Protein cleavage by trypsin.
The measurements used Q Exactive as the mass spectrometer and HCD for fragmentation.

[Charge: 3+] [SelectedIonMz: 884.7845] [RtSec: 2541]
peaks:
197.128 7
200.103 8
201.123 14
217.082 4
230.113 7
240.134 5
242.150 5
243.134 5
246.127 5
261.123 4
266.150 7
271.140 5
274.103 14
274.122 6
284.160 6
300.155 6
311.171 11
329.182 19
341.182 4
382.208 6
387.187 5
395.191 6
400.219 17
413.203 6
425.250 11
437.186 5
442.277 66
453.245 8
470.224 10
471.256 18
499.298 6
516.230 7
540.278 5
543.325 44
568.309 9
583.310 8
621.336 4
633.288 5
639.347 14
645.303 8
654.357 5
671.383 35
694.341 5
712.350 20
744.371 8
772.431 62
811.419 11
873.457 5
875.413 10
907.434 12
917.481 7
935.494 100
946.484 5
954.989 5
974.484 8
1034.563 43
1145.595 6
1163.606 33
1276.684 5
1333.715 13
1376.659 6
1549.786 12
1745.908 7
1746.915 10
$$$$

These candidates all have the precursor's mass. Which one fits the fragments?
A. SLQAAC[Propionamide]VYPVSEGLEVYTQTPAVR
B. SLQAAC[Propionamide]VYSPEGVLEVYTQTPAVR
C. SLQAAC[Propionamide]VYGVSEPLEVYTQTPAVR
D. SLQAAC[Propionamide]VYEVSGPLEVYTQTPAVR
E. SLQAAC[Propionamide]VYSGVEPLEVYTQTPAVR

Best fit: A
Matched b and y ion counts: 21 for A, 19 for B, 19 for C, 19 for D and 19 for E.

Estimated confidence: 90%
Fragment matches: 197.128 (int(PV)); 200.103 (int(QA)); 201.123 (b2); 217.082 (int(SE)); 230.113 (int(TQ)); 242.150 (int(LQ)); 243.134 (int(LE)); 246.127 (int(C[Propionamide]V-CO)); 261.123 (int(YP)); 266.150 (int(PVS-H2O)); 271.140 (int(QAA)); 274.103 (int(SEG)); 274.122 (int(C[Propionamide]V)); 284.160 (int(PVS)); 300.155 (int(EGL)); 311.171 (b3-H2O); 329.182 (b3); 382.208 (b4-H2O); 387.187 (int(SEGL)); 400.219 (b4); 413.203 (int(PVSE)); 425.250 (y4-NH3); 437.186 (int(C[Propionamide]VY)); 442.277 (y4); 453.245 (b5-H2O); 470.224 (int(PVSEG)); 471.256 (b5); 543.325 (y5); 583.310 (int(PVSEGL)); 645.303 (b6); 654.357 (y6-NH3); 671.383 (y6); 744.371 (b7); 772.431 (y7); 873.457 (y16++); 907.434 (b8); 917.481 (y8-H2O); 935.494 (y8); 946.484 (y17-NH3++); 954.989 (y17++); 1034.563 (y9); 1145.595 (y10-H2O); 1163.606 (y10); 1276.684 (y11); 1333.715 (y12); 1376.659 (b13); 1549.786 (y14); 1745.908 (y16); 1746.915 (y16 M+1)